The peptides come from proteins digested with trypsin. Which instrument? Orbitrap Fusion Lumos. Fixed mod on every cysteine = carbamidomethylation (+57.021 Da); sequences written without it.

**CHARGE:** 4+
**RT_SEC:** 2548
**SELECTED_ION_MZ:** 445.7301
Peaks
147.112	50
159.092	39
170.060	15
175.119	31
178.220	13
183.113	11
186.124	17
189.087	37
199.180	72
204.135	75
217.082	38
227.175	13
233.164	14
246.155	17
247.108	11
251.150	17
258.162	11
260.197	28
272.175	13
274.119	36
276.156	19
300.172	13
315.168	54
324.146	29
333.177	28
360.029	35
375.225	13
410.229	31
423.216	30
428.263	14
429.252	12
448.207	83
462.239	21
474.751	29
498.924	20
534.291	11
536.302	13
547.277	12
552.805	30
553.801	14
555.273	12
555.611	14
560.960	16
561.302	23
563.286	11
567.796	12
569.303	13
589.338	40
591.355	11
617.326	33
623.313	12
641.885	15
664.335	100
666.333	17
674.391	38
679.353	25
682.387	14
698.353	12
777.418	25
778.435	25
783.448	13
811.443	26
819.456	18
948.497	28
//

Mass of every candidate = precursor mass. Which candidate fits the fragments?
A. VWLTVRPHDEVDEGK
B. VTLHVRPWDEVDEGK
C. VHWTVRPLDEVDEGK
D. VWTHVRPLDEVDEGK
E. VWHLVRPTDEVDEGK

Best fit: E

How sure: 99%
Fragment annotation:
- 448.207: y_4
- 204.135: y_2
- 315.168: y_3-H2O
- 147.112: y_1
- 159.092: immonium W
- 617.326: b_10++
- 423.216: b_3
- 552.805: b_9++
- 333.177: y_3
- 679.353: y_12++
- 498.924: y_13+++
- 186.124: y_2-H2O
- 560.960: y_14+++
- 536.302: b_4
- 547.277: y_5
- 258.162: a_2
Looks chimeric with: LITTWEK/2 at m/z 445.75, with b_2 227.175, y_2 276.156, y_3 462.239, y_4 563.286, y_5 664.335, y_6 777.418